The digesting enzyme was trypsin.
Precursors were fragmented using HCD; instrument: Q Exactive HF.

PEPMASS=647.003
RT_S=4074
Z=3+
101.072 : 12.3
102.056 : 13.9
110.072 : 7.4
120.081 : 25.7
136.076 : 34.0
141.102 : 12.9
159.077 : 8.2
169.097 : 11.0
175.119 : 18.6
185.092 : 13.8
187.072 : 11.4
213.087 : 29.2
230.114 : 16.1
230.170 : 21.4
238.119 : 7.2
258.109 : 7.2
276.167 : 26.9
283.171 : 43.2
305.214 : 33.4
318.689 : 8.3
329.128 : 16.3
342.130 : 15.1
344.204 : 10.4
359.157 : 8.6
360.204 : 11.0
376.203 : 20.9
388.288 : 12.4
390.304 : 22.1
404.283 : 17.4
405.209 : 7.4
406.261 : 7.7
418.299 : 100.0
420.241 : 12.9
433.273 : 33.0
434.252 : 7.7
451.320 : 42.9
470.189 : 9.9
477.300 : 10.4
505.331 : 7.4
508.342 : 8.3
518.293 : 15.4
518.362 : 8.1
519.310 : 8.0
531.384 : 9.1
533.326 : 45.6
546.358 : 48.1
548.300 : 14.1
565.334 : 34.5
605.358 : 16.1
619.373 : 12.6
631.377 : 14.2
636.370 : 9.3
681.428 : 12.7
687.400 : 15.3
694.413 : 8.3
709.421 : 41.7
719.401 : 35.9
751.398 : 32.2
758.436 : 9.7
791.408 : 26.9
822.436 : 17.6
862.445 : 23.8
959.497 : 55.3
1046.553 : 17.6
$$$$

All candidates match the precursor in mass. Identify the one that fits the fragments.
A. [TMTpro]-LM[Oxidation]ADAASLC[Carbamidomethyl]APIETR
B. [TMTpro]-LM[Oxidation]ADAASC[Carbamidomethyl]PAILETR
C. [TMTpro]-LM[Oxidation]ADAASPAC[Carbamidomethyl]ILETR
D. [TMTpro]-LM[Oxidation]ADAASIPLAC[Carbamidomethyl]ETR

Which one? C, [TMTpro]-LM[Oxidation]ADAASPAC[Carbamidomethyl]ILETR. b and y ions with a match: 10 for A, 11 for B, 13 for C and 9 for D.

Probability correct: 0.99
Labelled peaks:
* 175.119 = y1
* 276.167 = y2
* 405.209 = y3
* 518.293 = y4
* 631.377 = y5
* 791.408 = y6
* 862.445 = y7
* 959.497 = y8
* 418.299 = b1
* 565.334 = b2
* 636.370 = b3
* 751.398 = b4
* 822.436 = b5
* 687.400 = b4-CH4SO
* 758.436 = b5-CH4SO
* 390.304 = a1
* 230.114 = int AAS
* 258.109 = int ADA
* 329.128 = int PAC[Carbamidomethyl]
* 102.056 = E immonium
* 305.214 = whole tag